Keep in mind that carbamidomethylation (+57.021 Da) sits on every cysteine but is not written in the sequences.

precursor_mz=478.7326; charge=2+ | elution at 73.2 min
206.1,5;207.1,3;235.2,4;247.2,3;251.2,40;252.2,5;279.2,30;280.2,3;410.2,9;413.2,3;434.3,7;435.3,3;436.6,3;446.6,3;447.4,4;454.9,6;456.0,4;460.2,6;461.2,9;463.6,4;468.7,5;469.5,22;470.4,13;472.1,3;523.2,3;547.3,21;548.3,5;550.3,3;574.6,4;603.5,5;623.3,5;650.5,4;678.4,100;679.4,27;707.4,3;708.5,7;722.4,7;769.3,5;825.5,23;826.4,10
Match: MFMIEASK (99%)
PTMs: none | Monoisotopic mass: 955.4507 Da | Precursor error: -0.1 ppm | Intensity explained: 70% | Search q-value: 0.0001 | Neutral mass: 955.451 Da | Order taken from the database: E5-K8
Identified fragments: y4 = 434.3 | y5 = 547.3 | y6 = 678.4 | y7 = 825.5 | b2 = 279.2 | b3 = 410.2 | b4 = 523.2 | a2 = 251.2 | prec-H2O^2+ = 469.5 | y4 13C = 435.3 | y5 13C = 548.3 | y6 13C = 679.4 | y7 13C = 826.4

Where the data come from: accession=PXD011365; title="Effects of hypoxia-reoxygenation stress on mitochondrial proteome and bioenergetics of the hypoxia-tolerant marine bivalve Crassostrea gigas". Sample from Magallana gigas. Recorded for this sample: material: gill mitochondria; extract: phosphoprotein-enriched mitochondrial proteins. The peptides come from proteins digested with trypsin. The fragmentation method was CID. The fragment scans are low resolution (about ±0.5 m/z).